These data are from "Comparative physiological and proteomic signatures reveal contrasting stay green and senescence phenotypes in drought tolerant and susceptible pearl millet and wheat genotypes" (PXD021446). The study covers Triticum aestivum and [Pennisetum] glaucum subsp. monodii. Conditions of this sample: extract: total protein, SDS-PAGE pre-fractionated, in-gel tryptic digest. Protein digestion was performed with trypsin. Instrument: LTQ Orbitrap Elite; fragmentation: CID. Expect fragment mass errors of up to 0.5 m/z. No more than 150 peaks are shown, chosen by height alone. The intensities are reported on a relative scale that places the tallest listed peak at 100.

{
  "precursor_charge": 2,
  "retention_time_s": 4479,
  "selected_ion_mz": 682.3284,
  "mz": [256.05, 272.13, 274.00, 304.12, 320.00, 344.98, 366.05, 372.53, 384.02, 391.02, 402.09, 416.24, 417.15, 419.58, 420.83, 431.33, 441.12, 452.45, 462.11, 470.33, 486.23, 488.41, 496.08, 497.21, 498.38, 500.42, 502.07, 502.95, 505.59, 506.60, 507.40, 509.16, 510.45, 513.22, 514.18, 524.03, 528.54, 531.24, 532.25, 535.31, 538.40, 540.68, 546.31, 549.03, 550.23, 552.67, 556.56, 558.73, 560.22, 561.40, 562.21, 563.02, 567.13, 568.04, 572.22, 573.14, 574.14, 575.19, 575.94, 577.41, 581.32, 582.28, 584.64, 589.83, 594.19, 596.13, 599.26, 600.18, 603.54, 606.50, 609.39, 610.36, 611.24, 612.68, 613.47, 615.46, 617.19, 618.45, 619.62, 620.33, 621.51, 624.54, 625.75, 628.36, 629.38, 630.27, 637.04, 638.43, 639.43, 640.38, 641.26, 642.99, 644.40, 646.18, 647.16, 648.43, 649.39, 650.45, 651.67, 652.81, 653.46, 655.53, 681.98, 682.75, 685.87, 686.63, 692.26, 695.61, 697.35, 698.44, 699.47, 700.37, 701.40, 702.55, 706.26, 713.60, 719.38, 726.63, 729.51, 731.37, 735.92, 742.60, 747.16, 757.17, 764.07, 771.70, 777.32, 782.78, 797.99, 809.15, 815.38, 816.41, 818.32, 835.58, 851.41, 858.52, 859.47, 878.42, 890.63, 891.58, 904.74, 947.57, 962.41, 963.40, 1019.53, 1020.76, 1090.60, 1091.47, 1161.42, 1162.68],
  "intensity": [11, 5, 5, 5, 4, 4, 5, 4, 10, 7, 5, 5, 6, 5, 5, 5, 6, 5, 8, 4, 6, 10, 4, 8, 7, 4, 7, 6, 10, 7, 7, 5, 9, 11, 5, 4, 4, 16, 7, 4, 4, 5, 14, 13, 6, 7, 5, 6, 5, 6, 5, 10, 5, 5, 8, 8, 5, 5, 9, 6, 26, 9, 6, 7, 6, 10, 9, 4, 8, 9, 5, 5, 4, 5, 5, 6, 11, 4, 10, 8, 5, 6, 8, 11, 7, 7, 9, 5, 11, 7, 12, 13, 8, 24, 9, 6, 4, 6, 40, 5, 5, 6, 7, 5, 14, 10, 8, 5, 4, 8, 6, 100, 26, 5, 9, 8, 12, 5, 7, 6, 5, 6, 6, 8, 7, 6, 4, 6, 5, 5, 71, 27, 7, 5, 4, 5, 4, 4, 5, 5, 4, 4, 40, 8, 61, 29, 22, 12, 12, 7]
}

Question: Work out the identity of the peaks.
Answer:
- 304.12: y2
- 417.15: y3
- 488.41: y4
- 603.54: y5
- 700.37: y6
- 815.38: y7
- 962.41: y8
- 1019.53: y9
- 510.45: y9^2
- 1090.60: y10
- 1161.42: y11
- 581.32: y11^2
- 256.05: b3-H2O
- 531.24: b6-H2O
- 646.18: b7-H2O
- 532.25: b6-H2O isotope
- 647.16: b7-H2O isotope
- 701.40: y6 isotope
- 816.41: y7 isotope
- 963.40: y8 isotope
- 1091.47: y10 isotope

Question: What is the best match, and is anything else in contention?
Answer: TTAAGFDPDALER (confidence 99%)

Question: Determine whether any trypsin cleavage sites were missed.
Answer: Zero.

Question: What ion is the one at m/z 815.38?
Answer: m/z 815.38 corresponds to y7, i.e. the last 7 residues (DPDALER), charge 1+.

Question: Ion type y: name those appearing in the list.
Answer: y2, y3, y4, y5, y6, y7, y8, y9, y10 and y11.